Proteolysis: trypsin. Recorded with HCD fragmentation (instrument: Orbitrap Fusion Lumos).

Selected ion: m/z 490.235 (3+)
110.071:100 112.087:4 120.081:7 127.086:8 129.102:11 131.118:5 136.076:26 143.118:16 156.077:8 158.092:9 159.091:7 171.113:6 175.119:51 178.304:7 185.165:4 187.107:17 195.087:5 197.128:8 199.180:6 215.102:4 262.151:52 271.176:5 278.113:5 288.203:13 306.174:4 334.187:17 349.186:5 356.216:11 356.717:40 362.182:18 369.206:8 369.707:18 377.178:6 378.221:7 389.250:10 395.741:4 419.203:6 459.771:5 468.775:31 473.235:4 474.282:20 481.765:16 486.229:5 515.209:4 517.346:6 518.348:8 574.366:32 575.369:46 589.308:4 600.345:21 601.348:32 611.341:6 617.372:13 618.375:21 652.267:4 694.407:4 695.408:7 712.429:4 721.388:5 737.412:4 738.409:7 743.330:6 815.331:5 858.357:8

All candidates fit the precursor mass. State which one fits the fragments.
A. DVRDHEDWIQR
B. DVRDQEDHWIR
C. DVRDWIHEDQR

Option B: DVRDQEDHWIR.

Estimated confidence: secure, 99%
Identified fragments: 175.119 [y1], 288.203 [y2], 474.282 [y3], 611.341 [y4], 306.174 [y4++], 215.102 [b2], 486.229 [b4], 743.330 [b6], 858.357 [b7], 158.092 [y1-NH3], 271.176 [y2-NH3], 419.203 [y6-H2O++], 187.107 [a2], 110.071 [imm(H)], 112.087 [imm(R-NH3)], 159.091 [imm(W)]